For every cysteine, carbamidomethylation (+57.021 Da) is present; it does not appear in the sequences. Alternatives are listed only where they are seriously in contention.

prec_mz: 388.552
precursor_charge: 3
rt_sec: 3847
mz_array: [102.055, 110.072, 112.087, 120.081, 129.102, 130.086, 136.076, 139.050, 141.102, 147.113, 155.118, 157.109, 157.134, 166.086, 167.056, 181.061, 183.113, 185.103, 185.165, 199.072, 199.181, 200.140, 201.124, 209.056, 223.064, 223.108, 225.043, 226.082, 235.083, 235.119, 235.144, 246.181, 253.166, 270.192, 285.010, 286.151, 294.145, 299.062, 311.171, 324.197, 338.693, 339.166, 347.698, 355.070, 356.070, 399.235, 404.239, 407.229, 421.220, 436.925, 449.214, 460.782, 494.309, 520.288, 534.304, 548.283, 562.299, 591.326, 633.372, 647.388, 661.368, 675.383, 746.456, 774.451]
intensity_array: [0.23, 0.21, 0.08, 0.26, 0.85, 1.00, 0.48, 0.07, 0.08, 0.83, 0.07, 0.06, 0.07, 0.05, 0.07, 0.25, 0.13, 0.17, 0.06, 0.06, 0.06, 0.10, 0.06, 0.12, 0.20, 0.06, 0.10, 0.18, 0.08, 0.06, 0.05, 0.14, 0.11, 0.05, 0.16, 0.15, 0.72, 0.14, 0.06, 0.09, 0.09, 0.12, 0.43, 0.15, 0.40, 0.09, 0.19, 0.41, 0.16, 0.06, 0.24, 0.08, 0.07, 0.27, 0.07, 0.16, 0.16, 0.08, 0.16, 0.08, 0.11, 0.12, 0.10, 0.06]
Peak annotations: a1 (102.055), imm(R-NH3) (112.087), y1-H2O (129.102), y1-NH3 (130.086), imm(Y) (136.076), y1 (147.113), b2-H2O (226.082), y2 (246.181), y5-H2O^2 (338.693), b3-H2O (339.166), y5^2 (347.698), internal IRE (399.235), y6^2 (404.239), internal REY (449.214), y7^2 (460.782), internal REYV (548.283), internal IREY (562.299)
Match: ENLIREYVK
Conf.: 0.99
Modifications: none
Matched intensity: 46%
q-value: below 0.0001
Organism: Mus musculus
Observed mass: 1162.634 Da
Order not fixed by the main ion series: E1-N2, R5-Y7

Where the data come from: In terms of species, the sample is from Mus musculus. The peptides result from digestion with trypsin. Fragmented using HCD.